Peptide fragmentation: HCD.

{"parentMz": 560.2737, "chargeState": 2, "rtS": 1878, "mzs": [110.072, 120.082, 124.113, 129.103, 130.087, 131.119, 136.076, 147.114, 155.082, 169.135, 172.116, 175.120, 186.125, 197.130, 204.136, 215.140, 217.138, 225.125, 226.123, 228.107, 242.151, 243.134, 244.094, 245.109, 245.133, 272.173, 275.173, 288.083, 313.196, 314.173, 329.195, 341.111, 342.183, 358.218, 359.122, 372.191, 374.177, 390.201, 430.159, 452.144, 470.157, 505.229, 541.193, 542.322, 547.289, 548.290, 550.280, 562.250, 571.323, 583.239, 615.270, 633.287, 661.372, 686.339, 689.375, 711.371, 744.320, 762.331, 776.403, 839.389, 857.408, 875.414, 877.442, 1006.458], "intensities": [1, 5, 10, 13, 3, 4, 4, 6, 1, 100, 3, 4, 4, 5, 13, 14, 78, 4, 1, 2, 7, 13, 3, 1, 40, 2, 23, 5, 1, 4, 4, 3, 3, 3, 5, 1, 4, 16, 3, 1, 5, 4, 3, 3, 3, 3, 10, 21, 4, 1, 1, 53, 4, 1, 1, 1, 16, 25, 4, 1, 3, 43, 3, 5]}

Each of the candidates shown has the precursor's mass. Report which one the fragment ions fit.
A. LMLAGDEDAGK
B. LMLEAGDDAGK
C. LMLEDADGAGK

Choice B (LMLEAGDDAGK). The b and y ions that match come to 9 for A, 12 for B and 9 for C.

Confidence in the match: secure
Annotation: 129.103 (y1-H2O) | 130.087 (y1-NH3) | 147.114 (y1) | 186.125 (y2-H2O) | 204.136 (y2) | 215.140 (internal-LE-CO) | 217.138 (a2) | 225.125 (internal-LE-H2O) | 243.134 (internal-LE) | 244.094 (internal-AGD) | 245.133 (b2) | 275.173 (y3) | 288.083 (internal-GDD) | 314.173 (internal-LEA) | 358.218 (b3) | 359.122 (internal-AGDD) | 372.191 (y4-H2O) | 374.177 (internal-MLE) | 390.201 (y4) | 505.229 (y5) | 562.250 (y6) | 633.287 (y7) | 744.320 (y8-H2O) | 762.331 (y8) | 857.408 (y9-H2O) | 875.414 (y9) | 1006.458 (y10)